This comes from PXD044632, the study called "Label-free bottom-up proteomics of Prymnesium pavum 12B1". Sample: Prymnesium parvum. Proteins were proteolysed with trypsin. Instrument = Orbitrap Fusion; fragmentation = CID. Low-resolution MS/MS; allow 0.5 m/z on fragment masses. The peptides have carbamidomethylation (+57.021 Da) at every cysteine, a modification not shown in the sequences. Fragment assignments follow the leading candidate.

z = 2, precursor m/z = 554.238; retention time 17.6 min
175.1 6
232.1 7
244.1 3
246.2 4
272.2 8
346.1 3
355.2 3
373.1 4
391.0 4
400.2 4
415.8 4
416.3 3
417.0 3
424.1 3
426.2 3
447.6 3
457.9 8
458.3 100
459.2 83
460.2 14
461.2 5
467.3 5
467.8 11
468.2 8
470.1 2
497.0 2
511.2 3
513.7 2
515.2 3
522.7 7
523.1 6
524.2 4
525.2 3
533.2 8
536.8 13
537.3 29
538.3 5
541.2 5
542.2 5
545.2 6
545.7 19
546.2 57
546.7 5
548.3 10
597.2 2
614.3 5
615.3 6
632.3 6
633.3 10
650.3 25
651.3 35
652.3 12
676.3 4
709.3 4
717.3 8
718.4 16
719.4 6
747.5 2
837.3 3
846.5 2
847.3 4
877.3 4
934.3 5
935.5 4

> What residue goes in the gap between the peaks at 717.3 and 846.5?
Difference 129.2, in line with glutamate (E) (residue mass 129.0).

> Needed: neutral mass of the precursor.
Applying (m/z − 1.00728) × 2 yields 1106.461 Da.

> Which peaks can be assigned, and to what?
232.1 is y2 | 244.1 is b3-H2O | 373.1 is b4-H2O | 458.3 is y4 | 533.2 is b5-H2O | 546.2 is precursor-NH3^2 | 632.3 is b6-H2O | 650.3 is b6 | 717.3 is y6 | 846.5 is y7

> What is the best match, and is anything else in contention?
SSSECVPEGR
Posterior probability: 99%